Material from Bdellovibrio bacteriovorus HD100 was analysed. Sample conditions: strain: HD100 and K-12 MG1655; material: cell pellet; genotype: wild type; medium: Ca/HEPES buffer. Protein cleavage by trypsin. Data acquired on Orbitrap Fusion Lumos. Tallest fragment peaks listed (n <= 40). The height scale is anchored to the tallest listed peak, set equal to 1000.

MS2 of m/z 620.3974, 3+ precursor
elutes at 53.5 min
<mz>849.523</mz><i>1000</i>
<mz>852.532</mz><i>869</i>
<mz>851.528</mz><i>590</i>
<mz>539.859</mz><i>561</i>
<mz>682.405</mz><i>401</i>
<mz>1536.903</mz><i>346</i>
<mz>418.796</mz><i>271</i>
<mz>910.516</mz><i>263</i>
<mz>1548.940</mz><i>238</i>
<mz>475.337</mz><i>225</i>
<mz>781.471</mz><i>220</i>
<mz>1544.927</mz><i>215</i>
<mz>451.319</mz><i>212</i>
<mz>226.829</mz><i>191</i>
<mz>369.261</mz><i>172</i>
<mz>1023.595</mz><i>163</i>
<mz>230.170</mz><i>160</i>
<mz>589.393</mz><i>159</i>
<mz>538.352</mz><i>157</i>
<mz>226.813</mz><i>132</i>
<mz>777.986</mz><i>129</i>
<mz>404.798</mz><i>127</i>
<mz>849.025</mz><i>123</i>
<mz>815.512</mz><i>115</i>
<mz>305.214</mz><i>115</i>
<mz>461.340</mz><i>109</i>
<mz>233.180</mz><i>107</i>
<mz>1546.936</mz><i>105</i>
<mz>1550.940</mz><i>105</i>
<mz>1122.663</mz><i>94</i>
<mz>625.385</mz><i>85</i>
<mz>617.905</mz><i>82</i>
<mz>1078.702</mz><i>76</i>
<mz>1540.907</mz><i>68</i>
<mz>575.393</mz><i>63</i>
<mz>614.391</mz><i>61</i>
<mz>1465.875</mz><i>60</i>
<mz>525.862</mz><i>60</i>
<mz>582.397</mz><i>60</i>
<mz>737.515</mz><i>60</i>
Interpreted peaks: 305.214 whole tag, 369.261 b1^2+, 418.796 b2^2+, 451.319 y1, 475.337 b3^2+, 538.352 y2, 539.859 b4^2+, 589.393 b5^2+, 614.391 precursor-18^3+, 617.905 b6^2+, 625.385 y3, 682.405 y4, 737.515 b1, 781.471 y5, 910.516 y6, 1023.595 y7, 1078.702 b4, 1122.663 y8
Candidates:
1. [TMTpro]-K[TMTpro]VIEVGSSK[TMTpro] [very strong]
Modified residues: a TMTpro tag on the N-terminus, a TMTpro tag on K1 and a TMTpro tag on K9
Precursor mass error: -0.3 ppm
Matched intensity: 40%
Organism: Bdellovibrio bacteriovorus
Measured neutral mass: 1858.170 Da
Residues the ladder does not order: none